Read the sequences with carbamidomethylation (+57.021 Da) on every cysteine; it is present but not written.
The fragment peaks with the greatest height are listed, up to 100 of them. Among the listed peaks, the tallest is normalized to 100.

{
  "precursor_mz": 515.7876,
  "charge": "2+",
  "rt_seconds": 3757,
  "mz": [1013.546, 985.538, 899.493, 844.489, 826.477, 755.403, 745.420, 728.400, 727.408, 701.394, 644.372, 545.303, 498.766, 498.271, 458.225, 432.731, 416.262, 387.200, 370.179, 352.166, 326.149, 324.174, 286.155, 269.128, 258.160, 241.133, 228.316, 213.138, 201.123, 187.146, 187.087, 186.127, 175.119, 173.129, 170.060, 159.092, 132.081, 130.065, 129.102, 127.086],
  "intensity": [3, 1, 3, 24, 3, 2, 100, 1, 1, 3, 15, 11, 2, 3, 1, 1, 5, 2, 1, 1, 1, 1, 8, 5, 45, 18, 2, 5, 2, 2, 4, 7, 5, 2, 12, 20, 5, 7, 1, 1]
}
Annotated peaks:
- y1, 175.119
- y3, 416.262
- y4, 545.303
- y5, 644.372
- y6, 745.420
- y7, 844.489
- b2, 286.155
- b3, 387.200
- y6-H2O, 727.408
- y6-NH3, 728.400
- y7-H2O, 826.477
- a2, 258.160
- internal VT-CO, 173.129
- internal VT, 201.123
- internal TVEQ, 458.225
- imm. W, 159.092
Proposed peptide: WVTVEQIR
Estimated probability: 99%
Mods: none; Chemical formula: C47H75N13O13; Theoretical neutral mass: 1029.5607 Da; Precursor error: -0.1 ppm; Explained intensity: 73%; Backbone bonds with an ion: 6 of 7; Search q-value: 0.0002; From protein: Class B acid phosphatase (aphA, A0AAX2J241); Protein positions: 47-54; Organism: Kingella kingae; Residues whose order the peaks leave open: Q6-I7

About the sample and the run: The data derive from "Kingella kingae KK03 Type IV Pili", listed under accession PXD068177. Source species: Kingella kingae PYKK081. Pili sheared from plate-grown bacteria, ultracentrifuged and ammonium sulfate precipitated; PreOmics iST in-solution LysC/trypsin digestion; nano UPLC on Orbitrap Exploris 480, data-dependent acquisition; MaxQuant search. The digestion used trypsin. For these measurements the instrument was Orbitrap Exploris 480.